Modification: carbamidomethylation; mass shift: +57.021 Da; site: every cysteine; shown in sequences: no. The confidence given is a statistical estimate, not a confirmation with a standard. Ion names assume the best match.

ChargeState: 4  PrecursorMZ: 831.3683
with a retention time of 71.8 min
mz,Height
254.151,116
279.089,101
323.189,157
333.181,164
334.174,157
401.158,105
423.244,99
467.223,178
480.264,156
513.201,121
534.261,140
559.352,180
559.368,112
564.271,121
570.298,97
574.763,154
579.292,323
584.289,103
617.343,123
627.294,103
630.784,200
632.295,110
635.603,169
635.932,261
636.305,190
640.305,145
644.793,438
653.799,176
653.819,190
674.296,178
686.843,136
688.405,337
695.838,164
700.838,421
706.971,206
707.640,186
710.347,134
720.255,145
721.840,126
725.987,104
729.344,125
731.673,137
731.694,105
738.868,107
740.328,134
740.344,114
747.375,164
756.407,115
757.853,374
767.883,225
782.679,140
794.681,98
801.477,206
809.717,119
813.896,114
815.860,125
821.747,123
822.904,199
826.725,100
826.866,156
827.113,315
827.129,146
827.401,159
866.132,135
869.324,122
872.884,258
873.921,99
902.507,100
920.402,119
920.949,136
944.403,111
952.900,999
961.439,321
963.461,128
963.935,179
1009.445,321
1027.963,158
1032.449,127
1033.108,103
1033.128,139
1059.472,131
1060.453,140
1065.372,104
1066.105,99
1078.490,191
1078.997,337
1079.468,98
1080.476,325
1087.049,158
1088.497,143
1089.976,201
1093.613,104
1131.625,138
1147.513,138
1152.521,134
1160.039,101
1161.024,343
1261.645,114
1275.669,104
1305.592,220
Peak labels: {"627.294": "y11-H2O(2+)", "635.603": "y16(3+)", "635.932": "y16(3+) M+1", "636.305": "y11(2+)", "700.838": "b12-H2O(2+)", "706.971": "y18(3+)", "725.987": "y19(3+)", "729.344": "y12(2+)", "757.853": "y13(2+)", "826.866": "precursor-H2O(4+)", "827.113": "precursor-NH3(4+)", "872.884": "y15(2+)", "952.900": "y16(2+)", "961.439": "b8", "1009.445": "y17(2+)", "1079.468": "y19-H2O(2+)", "1147.513": "b9", "1305.592": "b11"}
Peptide call: VEIYHDGFWGTICDDGWDLSDAHVVCQK
Confidence: 90%
Mods: only the fixed ones
Theoretical neutral mass: 3321.4495 Da
Precursor error: -1.6 ppm
From protein: Scavenger receptor cysteine-rich type 1 protein M160 (CD163L1, Q9NR16)
Observed mass: 3321.444 Da

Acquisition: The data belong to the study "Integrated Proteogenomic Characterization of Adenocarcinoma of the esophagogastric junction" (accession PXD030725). Taxon: Homo sapiens. Experimental condition: material: esophagogastric junction tissue. Digestion was done with trypsin. These spectra were measured on autoflex.